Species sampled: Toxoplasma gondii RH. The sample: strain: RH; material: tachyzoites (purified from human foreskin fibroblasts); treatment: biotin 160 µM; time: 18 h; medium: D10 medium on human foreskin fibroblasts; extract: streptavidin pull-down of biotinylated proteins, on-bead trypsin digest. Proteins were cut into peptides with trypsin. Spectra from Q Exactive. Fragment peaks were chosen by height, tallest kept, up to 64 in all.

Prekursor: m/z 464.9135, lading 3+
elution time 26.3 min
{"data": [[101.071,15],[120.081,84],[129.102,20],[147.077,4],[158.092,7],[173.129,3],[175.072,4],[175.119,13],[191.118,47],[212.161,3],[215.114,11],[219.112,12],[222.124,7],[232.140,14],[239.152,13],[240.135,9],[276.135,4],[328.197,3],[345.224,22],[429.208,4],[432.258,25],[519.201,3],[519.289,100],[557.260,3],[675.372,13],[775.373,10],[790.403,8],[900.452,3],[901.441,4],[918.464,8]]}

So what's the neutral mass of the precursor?
It is 1391.719 Da, since (m/z − 1.00728) × 3 gives that value.

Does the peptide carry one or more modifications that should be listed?
No, nothing to report.

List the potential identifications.
AFQKQDGVSSLGR
Confidence: almost certain, 99%

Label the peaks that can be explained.
175.119: y(1), 232.140: y(2), 345.224: y(3), 432.258: y(4), 519.289: y(5), 675.372: y(7), 790.403: y(8), 918.464: y(9), 219.112: b(2), 775.373: b(7), 158.092: y(1)-NH3, 215.114: y(2)-NH3, 328.197: y(3)-NH3, 900.452: y(9)-H2O, 901.441: y(9)-NH3, 429.208: b(8)-NH3²⁺, 191.118: a(2), 147.077: SS-CO internal, 175.072: SS internal, 276.135: FQ internal, 101.071: immonium Q, 120.081: immonium F

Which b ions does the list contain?
b2 and b7.

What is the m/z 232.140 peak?
The peak at m/z 232.140 is assigned to y(2), which represents the last 2 residues (GR), charge 1+.

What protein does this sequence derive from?
Small ribosomal subunit protein uS17 (BN1205_067990, B9PMU7), residues 11 to 23.